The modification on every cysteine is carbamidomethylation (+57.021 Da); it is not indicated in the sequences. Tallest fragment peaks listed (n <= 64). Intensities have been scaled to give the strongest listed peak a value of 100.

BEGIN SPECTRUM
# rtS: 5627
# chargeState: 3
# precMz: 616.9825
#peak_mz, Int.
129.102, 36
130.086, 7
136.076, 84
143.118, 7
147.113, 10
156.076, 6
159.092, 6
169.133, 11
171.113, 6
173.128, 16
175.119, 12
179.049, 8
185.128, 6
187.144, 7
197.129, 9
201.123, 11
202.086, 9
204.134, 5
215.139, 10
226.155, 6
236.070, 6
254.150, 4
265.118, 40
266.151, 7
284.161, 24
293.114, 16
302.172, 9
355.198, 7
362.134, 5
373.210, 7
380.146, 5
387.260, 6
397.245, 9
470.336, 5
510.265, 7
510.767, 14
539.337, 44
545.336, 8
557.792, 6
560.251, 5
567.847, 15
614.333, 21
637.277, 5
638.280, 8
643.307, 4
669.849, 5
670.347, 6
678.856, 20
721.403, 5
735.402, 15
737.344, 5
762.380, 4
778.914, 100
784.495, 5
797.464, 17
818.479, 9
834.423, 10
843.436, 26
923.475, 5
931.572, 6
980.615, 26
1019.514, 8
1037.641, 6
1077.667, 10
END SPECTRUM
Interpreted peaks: y1 +R (175.119), y9^2 (557.792), y10^2 +L (614.333), y11^2 +E (678.856), y12^2 +L (735.402), y13^2 +S (778.914), y14^2 +E (843.436), b2 +YE (293.114), b3 +S (380.146), y11-H2O^2 (669.849), y11-NH3^2 (670.347), y14-H2O^2 (834.423), b3-H2O (362.134), a2 (265.118), PV-CO internal (169.133), SL-CO internal (173.128), PV internal (197.129), SL internal (201.123), Y immonium (136.076)
Top candidate: YESLELCRPVLQQ(deam)GR - weak or YESLELCRPVLQ(deam)QGR - weak
Measured neutral mass: 1847.926 Da

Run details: Derived from Mus musculus. Sample conditions: genotype: wild type. Digested with trypsin. Fragment spectra were generated by HCD and measured on Q Exactive Plus.